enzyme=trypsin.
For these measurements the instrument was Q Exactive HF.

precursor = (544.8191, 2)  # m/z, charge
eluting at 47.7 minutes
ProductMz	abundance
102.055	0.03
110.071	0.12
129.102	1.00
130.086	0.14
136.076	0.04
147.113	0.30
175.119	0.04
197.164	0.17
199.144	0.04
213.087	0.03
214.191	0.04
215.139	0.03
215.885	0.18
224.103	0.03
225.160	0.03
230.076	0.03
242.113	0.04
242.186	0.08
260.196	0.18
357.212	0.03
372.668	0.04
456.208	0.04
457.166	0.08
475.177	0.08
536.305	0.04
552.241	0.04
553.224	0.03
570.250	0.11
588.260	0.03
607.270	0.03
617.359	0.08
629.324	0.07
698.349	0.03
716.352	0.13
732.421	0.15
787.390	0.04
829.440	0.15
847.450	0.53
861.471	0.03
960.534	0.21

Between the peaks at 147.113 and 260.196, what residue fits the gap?
Peak-to-peak difference 113.083; matches leucine or isoleucine (L/I), residue mass 113.084.

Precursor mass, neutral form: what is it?
Mass (neutral) 1087.624 Da, computed as (m/z − 1.00728) × 2.

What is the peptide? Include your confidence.
1. KIDSANSIIK - confident, 99%

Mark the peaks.
129.102 is y1-H2O, 130.086 is y1-NH3, 147.113 is y1, 214.191 is a2, 225.160 is b2-NH3, 242.186 is b2, 260.196 is y2, 357.212 is b3, 536.305 is precursor-NH3++, 629.324 is b6, 698.349 is b7-H2O, 716.352 is b7, 732.421 is y7, 829.440 is b8, 847.450 is y8, 960.534 is y9

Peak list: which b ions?
b2, b3, b6, b7 and b8.